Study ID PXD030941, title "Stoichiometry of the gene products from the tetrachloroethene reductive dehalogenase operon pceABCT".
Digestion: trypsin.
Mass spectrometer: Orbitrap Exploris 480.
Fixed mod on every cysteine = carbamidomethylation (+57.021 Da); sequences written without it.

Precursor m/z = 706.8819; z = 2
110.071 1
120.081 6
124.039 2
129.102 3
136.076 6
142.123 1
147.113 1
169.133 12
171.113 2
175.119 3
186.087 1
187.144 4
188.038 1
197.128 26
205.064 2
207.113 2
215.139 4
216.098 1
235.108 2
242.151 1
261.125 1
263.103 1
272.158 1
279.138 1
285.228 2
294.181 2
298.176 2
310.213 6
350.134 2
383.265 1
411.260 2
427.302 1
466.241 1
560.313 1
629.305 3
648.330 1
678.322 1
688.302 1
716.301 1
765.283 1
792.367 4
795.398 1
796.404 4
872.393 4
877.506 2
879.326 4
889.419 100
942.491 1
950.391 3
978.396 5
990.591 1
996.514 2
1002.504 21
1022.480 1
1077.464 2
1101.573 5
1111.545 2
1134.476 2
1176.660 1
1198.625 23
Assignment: ITPVIPYYGYAR
Posterior probability: 0.99
Modified residues: none; Theoretical neutral mass: 1411.7500 Da; Precursor mass error: -0.5 ppm; Share of listed intensity explained: 72%; Backbone bonds with an ion: 8 of 11; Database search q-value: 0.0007
Peaks accounted for:
136.076  imm. Y
175.119  y1
187.144  a2
197.128  b2-H2O
207.113  internal-YA-CO
215.139  b2
235.108  internal-YA
261.125  internal-PY
294.181  b3-H2O
298.176  internal-TPV
310.213  internal-PVI
383.265  a4
411.260  b4
466.241  y4
629.305  y5
792.367  y6
872.393  y7-NH3
889.419  y7
1002.504  y8
1101.573  y9
1198.625  y10